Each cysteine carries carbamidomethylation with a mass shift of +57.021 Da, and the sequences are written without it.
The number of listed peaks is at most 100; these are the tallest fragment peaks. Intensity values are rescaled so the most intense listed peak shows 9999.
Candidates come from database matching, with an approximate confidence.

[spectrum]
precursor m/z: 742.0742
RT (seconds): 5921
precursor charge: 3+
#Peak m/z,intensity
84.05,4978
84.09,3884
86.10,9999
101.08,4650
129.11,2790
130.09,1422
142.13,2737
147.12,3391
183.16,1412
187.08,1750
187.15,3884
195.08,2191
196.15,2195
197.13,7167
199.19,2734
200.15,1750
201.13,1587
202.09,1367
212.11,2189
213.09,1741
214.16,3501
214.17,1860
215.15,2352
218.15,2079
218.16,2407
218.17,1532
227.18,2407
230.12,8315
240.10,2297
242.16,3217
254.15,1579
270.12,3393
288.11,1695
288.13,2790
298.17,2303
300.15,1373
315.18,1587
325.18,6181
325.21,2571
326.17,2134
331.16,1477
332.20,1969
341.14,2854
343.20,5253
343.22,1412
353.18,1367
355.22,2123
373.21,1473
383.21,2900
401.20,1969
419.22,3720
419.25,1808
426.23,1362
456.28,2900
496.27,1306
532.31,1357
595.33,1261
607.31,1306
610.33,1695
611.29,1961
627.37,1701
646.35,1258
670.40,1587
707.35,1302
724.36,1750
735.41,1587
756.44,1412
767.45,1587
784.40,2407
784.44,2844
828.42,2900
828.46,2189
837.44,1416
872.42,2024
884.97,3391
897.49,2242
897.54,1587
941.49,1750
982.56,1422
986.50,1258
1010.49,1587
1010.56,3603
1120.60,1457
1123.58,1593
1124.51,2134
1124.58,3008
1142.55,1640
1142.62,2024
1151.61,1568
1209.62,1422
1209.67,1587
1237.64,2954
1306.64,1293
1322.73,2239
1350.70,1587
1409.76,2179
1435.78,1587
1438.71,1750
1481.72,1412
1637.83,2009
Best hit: LTQLIGETLIRNPENLSNAK
Reliability: tentative, 50%
Close rivals: LTQLIGETLLRNPENLSNAK [tentative, 50%]
Neutral mass: 2223.201 Da
Fragment ions, assuming the first: {"187.15": "a2", "197.13": "b2-H2O", "201.13": "y2-NH3", "215.15": "b2", "218.15": "y2", "288.11": "GET internal", "325.18": "b3-H2O", "326.17": "b3-NH3", "332.20": "y3", "341.14": "NPE internal", "343.20": "b3", "401.20": "y4-H2O", "419.22": "y4", "456.28": "b4", "532.31": "y5", "646.35": "y6", "735.41": "y13 2+", "828.46": "y15 2+", "872.42": "y8", "884.97": "y16 2+", "941.49": "y17 2+", "986.50": "y9", "1124.58": "y10-H2O", "1142.62": "y10", "1237.64": "y11-H2O", "1350.70": "y12-H2O", "1637.83": "y15-H2O"}

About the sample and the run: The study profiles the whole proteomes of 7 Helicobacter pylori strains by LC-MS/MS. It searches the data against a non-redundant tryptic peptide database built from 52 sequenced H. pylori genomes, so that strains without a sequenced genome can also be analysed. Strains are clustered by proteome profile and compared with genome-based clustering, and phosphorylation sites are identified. Digestion of the proteins employed trypsin.